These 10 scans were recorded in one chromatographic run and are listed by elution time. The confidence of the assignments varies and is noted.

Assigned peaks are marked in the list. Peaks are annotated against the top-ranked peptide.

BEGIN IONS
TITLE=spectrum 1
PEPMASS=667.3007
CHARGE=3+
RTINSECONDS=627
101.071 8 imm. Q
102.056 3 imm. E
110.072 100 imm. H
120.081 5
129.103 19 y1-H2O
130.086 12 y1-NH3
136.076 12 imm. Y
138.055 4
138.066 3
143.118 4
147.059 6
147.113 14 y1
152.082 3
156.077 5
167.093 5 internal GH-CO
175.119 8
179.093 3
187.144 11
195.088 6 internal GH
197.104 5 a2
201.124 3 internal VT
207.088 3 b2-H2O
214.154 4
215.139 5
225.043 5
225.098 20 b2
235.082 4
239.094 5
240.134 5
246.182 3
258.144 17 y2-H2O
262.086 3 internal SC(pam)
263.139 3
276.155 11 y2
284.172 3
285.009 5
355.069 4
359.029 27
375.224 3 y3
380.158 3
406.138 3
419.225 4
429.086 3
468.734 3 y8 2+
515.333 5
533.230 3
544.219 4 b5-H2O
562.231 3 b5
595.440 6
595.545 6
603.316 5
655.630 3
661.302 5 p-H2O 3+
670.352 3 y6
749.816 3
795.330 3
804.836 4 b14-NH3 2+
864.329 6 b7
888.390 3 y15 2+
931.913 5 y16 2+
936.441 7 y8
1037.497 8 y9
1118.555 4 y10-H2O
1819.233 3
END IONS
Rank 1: HSSYSC(pam)QVTHEGHTVEK (prob. 75%)

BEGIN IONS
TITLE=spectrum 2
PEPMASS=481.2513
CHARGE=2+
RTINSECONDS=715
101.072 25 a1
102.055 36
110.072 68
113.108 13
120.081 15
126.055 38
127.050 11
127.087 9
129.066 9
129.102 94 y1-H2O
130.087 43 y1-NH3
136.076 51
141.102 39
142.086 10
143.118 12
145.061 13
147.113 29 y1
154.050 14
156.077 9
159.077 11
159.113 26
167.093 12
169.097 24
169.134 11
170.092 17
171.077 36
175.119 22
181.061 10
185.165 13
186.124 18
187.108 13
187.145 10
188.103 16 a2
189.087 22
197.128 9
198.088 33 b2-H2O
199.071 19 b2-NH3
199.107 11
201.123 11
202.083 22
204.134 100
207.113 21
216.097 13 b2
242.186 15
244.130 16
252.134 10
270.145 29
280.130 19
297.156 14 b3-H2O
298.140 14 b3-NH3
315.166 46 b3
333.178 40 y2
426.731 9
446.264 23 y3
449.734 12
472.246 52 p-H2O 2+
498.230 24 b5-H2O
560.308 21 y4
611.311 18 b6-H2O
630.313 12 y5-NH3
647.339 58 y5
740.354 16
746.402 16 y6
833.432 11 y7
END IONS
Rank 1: QSVSNLE(cam)K (prob. 55%); or QSVSNLEK(cam) (prob. 20%)
The doubt is over which residue is modified.

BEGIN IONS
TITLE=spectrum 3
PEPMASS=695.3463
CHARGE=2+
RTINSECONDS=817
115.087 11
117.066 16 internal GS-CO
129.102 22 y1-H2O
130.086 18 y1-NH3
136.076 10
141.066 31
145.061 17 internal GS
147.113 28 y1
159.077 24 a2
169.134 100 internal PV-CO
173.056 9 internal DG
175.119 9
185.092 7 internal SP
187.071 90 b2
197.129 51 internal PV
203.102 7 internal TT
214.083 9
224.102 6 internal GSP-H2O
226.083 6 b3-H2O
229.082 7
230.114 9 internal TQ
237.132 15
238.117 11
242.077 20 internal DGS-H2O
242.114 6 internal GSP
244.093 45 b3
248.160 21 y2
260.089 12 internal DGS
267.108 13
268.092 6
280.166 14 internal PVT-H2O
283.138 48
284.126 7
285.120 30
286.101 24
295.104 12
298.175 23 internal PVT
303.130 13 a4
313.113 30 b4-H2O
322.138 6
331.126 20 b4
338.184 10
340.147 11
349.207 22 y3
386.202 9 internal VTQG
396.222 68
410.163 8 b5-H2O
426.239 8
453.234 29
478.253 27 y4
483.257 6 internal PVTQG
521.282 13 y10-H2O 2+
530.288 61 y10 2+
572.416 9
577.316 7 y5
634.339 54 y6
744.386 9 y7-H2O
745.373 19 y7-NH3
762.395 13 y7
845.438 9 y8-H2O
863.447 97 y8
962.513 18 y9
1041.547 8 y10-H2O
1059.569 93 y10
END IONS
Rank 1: ADGSPVTQGVETTK (prob. 99%)
Explained intensity: 74% | Order not fixed by the main ion series: A1-D2

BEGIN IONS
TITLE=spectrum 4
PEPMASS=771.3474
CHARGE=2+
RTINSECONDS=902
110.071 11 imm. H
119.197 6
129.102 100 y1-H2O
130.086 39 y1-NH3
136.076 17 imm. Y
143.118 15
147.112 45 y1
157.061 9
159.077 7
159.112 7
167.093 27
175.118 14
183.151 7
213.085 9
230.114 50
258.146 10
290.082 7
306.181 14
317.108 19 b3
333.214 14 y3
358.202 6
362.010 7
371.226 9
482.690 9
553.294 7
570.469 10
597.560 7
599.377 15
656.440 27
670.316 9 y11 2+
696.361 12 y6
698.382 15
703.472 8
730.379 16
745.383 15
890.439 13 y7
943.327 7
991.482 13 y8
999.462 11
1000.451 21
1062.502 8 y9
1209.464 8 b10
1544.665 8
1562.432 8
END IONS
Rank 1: SDNYATH(cam)YAESVK (prob. 75%)

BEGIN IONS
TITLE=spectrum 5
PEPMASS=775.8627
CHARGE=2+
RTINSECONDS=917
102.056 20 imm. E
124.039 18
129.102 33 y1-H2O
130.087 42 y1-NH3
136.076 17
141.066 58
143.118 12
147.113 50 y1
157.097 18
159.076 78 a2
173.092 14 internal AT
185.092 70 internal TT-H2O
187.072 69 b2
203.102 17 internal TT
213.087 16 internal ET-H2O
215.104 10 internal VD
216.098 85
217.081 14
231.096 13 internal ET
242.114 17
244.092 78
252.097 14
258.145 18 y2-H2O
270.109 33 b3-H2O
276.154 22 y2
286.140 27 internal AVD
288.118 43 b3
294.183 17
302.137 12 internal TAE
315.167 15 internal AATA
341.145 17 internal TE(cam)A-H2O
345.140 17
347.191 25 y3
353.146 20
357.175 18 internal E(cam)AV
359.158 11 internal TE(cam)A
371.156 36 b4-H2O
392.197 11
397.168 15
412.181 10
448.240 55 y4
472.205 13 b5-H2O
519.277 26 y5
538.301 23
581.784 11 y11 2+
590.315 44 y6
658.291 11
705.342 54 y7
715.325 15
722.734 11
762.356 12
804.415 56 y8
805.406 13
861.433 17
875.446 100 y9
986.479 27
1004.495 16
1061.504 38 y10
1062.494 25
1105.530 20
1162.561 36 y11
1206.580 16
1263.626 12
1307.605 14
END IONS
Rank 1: GETTTE(cam)AVDAATAEK (prob. 75%)

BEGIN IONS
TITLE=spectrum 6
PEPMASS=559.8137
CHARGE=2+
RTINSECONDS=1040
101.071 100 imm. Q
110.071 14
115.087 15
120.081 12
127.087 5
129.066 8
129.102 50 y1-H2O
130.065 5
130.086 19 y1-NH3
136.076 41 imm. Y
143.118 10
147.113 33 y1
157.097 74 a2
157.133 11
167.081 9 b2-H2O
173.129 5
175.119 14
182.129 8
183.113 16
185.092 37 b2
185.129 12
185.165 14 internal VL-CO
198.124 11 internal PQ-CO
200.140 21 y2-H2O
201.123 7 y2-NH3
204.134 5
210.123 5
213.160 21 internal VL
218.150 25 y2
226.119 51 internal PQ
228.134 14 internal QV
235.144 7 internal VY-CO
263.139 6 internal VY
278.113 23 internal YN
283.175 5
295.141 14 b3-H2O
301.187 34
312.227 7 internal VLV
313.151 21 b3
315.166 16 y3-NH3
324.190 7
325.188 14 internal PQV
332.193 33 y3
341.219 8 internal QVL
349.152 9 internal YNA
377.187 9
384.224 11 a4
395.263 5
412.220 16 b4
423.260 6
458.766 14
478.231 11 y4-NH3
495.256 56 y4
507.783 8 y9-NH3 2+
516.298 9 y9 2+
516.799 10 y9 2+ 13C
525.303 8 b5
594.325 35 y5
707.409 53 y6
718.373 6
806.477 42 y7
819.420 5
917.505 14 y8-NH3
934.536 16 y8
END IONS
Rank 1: SPQVLVYNAK (prob. 75%)

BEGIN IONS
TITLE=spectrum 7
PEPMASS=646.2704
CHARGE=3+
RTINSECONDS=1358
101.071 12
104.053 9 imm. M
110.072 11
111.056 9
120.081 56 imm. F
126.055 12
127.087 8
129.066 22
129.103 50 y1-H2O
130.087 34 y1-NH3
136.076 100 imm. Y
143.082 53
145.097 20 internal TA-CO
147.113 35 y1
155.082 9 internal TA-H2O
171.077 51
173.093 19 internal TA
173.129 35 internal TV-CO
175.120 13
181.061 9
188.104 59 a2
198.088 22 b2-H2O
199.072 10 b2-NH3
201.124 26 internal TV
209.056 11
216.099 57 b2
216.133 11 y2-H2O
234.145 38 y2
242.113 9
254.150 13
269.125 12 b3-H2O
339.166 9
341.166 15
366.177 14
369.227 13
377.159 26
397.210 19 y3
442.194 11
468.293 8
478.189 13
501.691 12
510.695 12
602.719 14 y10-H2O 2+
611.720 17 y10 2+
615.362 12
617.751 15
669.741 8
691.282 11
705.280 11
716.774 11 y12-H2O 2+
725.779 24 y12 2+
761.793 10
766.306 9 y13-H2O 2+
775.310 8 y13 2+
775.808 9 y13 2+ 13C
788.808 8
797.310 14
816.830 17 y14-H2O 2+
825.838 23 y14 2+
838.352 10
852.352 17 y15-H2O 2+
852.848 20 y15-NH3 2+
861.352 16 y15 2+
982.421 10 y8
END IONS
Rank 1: NTATVLDSDGSYFMYSK and a calcium ion in place of two protons (+37.947 Da), position not fixed by the fragments (prob. 90%)

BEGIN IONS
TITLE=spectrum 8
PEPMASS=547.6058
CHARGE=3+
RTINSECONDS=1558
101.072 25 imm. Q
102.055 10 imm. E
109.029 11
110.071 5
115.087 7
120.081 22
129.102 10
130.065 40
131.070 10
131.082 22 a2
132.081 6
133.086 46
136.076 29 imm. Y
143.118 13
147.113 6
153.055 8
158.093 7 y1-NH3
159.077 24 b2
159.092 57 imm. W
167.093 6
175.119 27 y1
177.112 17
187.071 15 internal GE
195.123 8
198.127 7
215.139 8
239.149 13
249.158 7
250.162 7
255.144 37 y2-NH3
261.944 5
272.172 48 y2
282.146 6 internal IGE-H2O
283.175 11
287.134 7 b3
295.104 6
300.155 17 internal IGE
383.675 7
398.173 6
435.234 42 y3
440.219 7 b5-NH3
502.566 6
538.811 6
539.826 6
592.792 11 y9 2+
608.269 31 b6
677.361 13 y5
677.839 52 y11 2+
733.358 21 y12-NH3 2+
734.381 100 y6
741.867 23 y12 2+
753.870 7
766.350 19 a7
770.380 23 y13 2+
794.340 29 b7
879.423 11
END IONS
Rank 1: TGQGLEWIGEIYPR and a sodium ion in place of a proton (+21.982 Da), position not fixed by the fragments (prob. 90%)

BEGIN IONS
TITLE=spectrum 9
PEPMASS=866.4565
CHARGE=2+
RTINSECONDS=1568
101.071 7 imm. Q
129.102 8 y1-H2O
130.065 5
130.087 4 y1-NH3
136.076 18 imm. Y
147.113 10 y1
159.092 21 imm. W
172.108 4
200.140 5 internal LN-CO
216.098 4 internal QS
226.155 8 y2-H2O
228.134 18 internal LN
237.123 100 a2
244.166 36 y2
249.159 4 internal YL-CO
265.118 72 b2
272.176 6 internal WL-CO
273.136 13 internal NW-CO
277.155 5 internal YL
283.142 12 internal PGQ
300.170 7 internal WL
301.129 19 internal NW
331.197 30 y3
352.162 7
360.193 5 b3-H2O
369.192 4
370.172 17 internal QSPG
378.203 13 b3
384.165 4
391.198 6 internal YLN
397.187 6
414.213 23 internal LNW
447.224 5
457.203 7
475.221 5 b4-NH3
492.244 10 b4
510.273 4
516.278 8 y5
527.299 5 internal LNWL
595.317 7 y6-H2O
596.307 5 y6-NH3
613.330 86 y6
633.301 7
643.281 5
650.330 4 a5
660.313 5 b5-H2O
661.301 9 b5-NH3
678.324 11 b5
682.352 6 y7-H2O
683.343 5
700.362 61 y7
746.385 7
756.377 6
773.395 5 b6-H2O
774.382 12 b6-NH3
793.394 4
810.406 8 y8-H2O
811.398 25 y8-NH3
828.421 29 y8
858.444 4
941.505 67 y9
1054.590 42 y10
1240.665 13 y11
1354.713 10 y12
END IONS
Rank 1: TYLNWLLQSPGQSPK (prob. 75%)

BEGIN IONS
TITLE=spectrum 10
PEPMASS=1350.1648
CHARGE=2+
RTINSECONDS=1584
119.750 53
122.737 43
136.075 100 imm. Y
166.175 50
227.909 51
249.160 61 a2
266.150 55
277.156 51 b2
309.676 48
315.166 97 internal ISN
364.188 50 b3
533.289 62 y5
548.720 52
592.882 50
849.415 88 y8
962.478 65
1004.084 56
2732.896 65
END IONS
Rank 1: YLSISNIQPEDEAIYIC(cam)GVGDTIK as its M+1 isotope (prob. 45%); or YLSISN(deam)IQPEDEAIYIC(cam)GVGDTIK (prob. 10%)
The extra dalton could be deamidation or an isotope peak.

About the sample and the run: Proteins were cut into peptides with trypsin. Fragmentation was carried out by HCD, with Q Exactive HF as the instrument.